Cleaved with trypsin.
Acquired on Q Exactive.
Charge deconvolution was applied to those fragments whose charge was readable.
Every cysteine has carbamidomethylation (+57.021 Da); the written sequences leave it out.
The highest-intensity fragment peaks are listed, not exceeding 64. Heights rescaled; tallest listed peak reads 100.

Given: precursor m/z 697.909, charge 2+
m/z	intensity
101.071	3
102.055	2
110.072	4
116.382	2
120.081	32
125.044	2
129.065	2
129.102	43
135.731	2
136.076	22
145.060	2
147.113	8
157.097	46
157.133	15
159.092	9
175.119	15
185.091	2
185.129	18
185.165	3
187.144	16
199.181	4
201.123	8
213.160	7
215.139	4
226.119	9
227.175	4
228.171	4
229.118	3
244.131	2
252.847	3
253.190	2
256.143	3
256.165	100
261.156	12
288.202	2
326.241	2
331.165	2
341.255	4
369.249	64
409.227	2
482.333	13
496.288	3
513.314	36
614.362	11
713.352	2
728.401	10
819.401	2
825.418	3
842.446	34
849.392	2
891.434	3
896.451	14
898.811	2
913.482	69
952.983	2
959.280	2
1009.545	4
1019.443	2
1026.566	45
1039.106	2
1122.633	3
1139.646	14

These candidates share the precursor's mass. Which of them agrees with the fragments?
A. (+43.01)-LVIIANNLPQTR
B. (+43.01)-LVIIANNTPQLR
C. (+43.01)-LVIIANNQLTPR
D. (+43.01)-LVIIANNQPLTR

B

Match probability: 90%
Labelled peaks: 101.07 -> immonium Q, 129.10 -> a1, 157.10 -> b1, 157.13 -> int IA-CO, 175.12 -> y1, 185.13 -> int IA, 185.17 -> int VI-CO, 199.18 -> int II-CO, 213.16 -> int VI, 226.12 -> int PQ, 227.18 -> int II, 228.17 -> a2, 256.17 -> b2, 288.20 -> y2, 326.24 -> int VII, 341.26 -> a3, 369.25 -> b3, 482.33 -> b4, 496.29 -> y4-NH3, 513.31 -> y4, 614.36 -> y5, 728.40 -> y6, 825.42 -> y7-NH3, 842.45 -> y7, 896.45 -> y8-NH3, 913.48 -> y8, 1009.55 -> y9-NH3, 1026.57 -> y9, 1122.63 -> y10-NH3, 1139.65 -> y10